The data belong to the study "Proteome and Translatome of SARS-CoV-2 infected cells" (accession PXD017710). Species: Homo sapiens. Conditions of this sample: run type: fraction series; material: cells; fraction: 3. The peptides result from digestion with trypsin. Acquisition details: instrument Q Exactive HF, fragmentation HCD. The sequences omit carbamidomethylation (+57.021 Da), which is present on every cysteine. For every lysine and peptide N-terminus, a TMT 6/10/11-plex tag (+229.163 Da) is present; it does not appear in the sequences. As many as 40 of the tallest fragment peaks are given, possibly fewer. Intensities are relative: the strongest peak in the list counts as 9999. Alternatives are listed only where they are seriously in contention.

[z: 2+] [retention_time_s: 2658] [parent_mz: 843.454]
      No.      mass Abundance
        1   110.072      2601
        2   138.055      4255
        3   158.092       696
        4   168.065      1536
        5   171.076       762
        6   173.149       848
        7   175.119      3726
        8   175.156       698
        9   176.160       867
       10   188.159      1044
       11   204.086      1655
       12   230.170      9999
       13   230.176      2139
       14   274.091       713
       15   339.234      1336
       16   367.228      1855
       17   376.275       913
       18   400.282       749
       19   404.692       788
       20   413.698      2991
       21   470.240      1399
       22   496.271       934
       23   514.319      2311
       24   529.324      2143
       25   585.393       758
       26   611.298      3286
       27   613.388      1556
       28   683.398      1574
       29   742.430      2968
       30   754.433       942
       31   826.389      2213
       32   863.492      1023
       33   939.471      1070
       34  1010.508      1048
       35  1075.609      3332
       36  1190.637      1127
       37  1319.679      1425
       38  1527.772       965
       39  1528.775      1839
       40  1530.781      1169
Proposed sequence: HEDTNLASSTLLR (confidence 0.95); alternatively HEDTNLASSTIIR (confidence 0.05)
Modifications: only the fixed ones | Molecular formula: C68[13C]4H121N20[15N]O25 | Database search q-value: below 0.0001
Matched peaks (best match): 110.072 [H immonium], 158.092 [y(1)-NH3], 175.119 [y(1)], 230.170 [whole tag], 339.234 [a(1)], 367.228 [b(1)], 470.240 [b(6)(2+)], 496.271 [b(2)], 611.298 [b(3)], 826.389 [b(5)], 939.471 [b(6)], 1010.508 [b(7)], 1075.609 [y(10)], 1190.637 [y(11)], 1319.679 [y(12)]